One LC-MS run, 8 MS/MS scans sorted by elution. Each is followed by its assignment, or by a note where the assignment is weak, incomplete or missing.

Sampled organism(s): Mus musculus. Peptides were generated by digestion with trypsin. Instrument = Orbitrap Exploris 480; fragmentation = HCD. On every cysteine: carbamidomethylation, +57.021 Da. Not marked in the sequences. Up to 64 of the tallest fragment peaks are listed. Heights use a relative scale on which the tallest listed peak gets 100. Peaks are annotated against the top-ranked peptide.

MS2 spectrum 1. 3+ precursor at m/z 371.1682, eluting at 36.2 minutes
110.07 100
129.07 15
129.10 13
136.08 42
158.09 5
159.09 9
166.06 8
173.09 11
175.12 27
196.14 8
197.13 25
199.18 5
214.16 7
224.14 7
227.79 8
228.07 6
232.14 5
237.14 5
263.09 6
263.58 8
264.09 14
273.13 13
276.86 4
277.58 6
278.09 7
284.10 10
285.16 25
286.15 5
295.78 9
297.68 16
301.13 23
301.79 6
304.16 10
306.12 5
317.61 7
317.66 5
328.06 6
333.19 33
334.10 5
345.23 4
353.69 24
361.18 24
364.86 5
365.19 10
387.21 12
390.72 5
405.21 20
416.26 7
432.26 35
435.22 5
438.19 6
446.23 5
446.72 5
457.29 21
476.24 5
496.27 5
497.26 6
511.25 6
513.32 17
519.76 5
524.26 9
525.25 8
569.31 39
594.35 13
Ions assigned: y1+ 175.12; y3+ 345.23; y4+ 416.26; y5+ 513.32; y9++ 476.24; y1-NH3+ 158.09; imm(H) 110.07
Rank 1: CGEDHPAVAR
Reliability: 98%
Modified residues: only the fixed ones | Matched intensity: 20% | Protein match: HIRA-interacting protein 3 (Hirip3, Q8BLH7) | Neutral mass: 1110.483 Da

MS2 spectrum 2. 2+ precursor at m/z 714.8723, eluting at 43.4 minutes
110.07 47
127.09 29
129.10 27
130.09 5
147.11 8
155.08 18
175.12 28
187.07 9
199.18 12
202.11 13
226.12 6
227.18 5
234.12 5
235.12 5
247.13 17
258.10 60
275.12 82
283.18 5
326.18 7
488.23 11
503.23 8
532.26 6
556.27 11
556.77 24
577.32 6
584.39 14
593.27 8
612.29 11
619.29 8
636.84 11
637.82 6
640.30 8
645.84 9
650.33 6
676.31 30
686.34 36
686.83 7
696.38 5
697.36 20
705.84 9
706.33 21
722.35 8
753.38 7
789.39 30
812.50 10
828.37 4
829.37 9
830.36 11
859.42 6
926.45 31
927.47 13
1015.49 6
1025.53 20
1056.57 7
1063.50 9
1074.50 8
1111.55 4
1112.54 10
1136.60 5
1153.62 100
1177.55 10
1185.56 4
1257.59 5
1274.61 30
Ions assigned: y1+ 147.11; y5+ 584.39; y7+ 812.50; y9+ 1056.57; y10+ 1153.62; y10++ 577.32; y11++ 645.84; b2+ 275.12; y1-H2O+ 129.10; y1-NH3+ 130.09; y10-NH3+ 1136.60; y11-H2O++ 636.84; a2+ 247.13; imm(H) 110.07
Rank 1: HHPEDVEPALRK with an M+1 precursor
Reliability: 90%
Modified residues: none | Matched intensity: 34% | Neutral mass: 1427.730 Da (M+1 peak)

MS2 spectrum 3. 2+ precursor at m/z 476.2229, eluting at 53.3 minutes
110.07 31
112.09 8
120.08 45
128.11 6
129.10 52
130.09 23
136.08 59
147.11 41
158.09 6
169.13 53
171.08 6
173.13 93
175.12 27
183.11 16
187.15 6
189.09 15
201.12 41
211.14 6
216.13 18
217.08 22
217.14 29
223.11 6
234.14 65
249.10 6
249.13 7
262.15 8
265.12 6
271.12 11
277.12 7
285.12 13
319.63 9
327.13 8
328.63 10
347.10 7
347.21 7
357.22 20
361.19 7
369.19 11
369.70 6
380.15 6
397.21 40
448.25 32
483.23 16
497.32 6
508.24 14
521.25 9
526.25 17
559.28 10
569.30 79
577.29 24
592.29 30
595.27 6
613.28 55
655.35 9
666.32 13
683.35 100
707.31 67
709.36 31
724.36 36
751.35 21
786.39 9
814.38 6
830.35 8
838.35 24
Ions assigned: y1+ 175.12; y2+ 262.15; y4+ 521.25; y5+ 592.29; y6+ 707.31; y7+ 838.35; y1-NH3+ 158.09; a2+ 217.14; imm(R-NH3) 112.09
Rank 1: LMDACVSR
Reliability: 90%
Modified residues: only the fixed ones | Matched intensity: 14% | Protein match: Homeobox protein Rhox5 (Rhox5, P52651) | Neutral mass: 950.431 Da

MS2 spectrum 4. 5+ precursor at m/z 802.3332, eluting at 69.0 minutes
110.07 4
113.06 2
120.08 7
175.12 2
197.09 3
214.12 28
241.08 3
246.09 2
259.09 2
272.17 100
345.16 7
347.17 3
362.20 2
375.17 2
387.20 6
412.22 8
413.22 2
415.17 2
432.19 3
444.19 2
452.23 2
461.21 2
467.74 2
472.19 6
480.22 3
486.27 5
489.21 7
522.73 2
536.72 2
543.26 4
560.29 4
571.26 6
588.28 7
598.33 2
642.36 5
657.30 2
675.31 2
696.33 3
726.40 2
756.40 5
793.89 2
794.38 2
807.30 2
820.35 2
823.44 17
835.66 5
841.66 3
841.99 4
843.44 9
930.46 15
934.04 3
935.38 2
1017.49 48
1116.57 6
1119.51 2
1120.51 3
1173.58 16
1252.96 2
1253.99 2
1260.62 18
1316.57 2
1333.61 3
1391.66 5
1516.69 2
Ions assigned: y4+ 362.20; y6+ 598.33; y8+ 726.40; y9+ 823.44; y9++ 412.22; b5+ 480.22; b8+ 820.35; b9+ 935.38; b10++ 536.72; b22+++ 841.66; y10-NH3++ 467.74; b22-H2O++ 1252.96; a5+ 452.23; imm(H) 110.07; imm(F) 120.08
Rank 1: AAEAHPQDDHVEEECFHDCSASFEEEQPGAHVAGSK
Reliability: 90%
Modified residues: only the fixed ones | Matched intensity: 14% | Protein match: Tetratricopeptide repeat protein 1 (Ttc1, Q91Z38) | Neutral mass: 4006.630 Da
Looks chimeric with: VNMSGVSSSNGVVDPR (2+), giving y1+ 175.12; b2+ 214.12; y2+ 272.17; b3+ 345.16; b4+ 432.19; y4+ 486.27; b5+ 489.21; b6+ 588.28; y6+ 642.36; b7+ 675.31; y7+ 756.40; y9+ 930.46; y10+ 1017.49; y11+ 1116.57; b12+ 1119.51; y12+ 1173.58; y13+ 1260.62; b14+ 1333.61; y14+ 1391.66

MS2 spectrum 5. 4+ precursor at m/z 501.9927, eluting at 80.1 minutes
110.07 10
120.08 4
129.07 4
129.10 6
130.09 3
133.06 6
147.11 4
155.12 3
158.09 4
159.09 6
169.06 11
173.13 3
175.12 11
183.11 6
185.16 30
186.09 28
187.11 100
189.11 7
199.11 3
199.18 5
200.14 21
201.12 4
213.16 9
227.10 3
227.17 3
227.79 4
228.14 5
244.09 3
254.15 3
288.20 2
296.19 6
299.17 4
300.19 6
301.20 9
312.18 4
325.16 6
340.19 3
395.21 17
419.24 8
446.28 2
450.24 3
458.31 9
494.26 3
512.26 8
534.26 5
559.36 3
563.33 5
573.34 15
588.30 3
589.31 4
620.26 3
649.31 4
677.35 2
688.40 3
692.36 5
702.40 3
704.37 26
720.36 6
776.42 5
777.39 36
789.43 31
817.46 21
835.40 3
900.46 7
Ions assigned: y1+ 175.12; y2+ 312.18; y4+ 512.26; y5+ 649.31; y5++ 325.16; y6+ 835.40; y9++ 588.30; b2+ 244.09; y1-NH3+ 158.09; y4-H2O+ 494.26; imm(H) 110.07; imm(W) 159.09
Rank 1: DQWEDRIQVWHAEHR
Reliability: 90%
Modified residues: none | Matched intensity: 11% | Protein match: Ezrin (Ezr, P26040) | Neutral mass: 2003.942 Da
Looks chimeric with: GQIMDAVIR (2+), giving b2+ 186.09; y2+ 288.20; b3+ 299.17; y4+ 458.31; y5+ 573.34; y6+ 704.37; y7+ 817.46

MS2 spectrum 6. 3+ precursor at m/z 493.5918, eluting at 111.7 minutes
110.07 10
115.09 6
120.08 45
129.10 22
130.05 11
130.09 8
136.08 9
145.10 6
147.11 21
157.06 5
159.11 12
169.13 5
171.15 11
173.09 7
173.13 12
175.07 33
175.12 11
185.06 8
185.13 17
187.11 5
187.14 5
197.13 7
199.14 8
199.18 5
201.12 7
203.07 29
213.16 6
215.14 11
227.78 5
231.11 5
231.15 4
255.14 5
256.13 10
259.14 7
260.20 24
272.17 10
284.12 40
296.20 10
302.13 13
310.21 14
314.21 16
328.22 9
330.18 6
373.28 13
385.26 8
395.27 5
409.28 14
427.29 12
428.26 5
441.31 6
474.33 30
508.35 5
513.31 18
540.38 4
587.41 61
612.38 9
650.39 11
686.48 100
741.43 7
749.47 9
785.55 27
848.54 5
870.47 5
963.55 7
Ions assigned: y1+ 175.12; y2+ 272.17; y3+ 385.26; y4+ 513.31; y5+ 612.38; y6+ 741.43; y7+ 870.47; y2-NH3+ 255.14; a2+ 115.09; imm(F) 120.08
Rank 1: AAFTAFEEVQLPR
Reliability: 90%
Modified residues: none | Matched intensity: 14% | Protein match: Coiled-coil domain-containing protein 124 (Ccdc124, Q9D8X2) | Neutral mass: 1477.754 Da
Looks chimeric with: DSVVLTLLK (2+), giving y1+ 147.11; b2+ 203.07; y2+ 260.20; b3+ 302.13; y3+ 373.28; y4+ 474.33; y5+ 587.41; y6+ 686.48; y7+ 785.55

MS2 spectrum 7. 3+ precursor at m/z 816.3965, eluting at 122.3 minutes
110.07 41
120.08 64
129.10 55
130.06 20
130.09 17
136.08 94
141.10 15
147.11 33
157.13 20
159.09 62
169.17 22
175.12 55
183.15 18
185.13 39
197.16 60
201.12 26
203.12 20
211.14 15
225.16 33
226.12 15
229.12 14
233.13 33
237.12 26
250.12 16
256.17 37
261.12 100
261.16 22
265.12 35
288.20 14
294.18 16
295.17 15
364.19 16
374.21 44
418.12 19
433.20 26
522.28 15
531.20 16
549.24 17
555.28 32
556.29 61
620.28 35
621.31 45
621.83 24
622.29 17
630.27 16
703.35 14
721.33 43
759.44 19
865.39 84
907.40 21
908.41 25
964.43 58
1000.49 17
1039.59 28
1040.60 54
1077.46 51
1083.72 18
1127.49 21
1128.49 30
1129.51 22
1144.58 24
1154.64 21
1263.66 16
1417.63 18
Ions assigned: y1+ 175.12; y7+ 865.39; y7++ 433.20; y9+ 1077.46; b9+ 1000.49; a2+ 203.12; imm(F) 120.08
Rank 1: MVDQKLPGMIGSLPDPFGEEMR
Reliability: 60%
Alternatives: something unlisted (confidence 40%)
Neutral mass: 2446.168 Da

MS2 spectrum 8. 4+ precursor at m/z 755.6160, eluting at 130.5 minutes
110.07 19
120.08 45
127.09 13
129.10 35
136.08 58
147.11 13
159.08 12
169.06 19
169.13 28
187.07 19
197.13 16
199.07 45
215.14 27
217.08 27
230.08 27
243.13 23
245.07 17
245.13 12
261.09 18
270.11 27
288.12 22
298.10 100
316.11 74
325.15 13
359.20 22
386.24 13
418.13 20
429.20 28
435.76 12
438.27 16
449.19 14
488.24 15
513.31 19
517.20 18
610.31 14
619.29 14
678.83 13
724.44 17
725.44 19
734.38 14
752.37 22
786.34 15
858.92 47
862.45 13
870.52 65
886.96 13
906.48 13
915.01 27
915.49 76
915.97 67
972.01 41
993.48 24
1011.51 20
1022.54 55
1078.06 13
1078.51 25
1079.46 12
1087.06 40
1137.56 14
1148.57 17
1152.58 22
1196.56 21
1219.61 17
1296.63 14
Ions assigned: y1+ 147.11; y3+ 438.27; y5+ 610.31; y9+ 1011.51; y10+ 1148.57; y11+ 1219.61; y12++ 678.83; y13++ 752.37; y15++ 858.92; y17++ 972.01; y18++ 1022.54; y19++ 1087.06; y20++ 1152.58; b2+ 187.07; b3+ 316.11; b4+ 429.20; y1-H2O+ 129.10; y8-H2O+ 906.48; y19-H2O++ 1078.06; b2-H2O+ 169.06; b3-H2O+ 298.10; b22-H2O++ 1196.56; a2+ 159.08; a3+ 288.12; TL-H2O internal 197.13; SE-H2O internal 199.07; TL internal 215.14; SE internal 217.08; EL internal 243.13; ME internal 261.09; imm(H) 110.07; imm(F) 120.08; imm(Y) 136.08
Rank 1: (ac)-GSELESAMETLINVFHAHSGKEGDKYK
Reliability: 99%
Modified residues: acetylation on the N-terminus | Matched intensity: 58% | Protein match: Protein S100 (S100a1, Q91V77) | Neutral mass: 3018.435 Da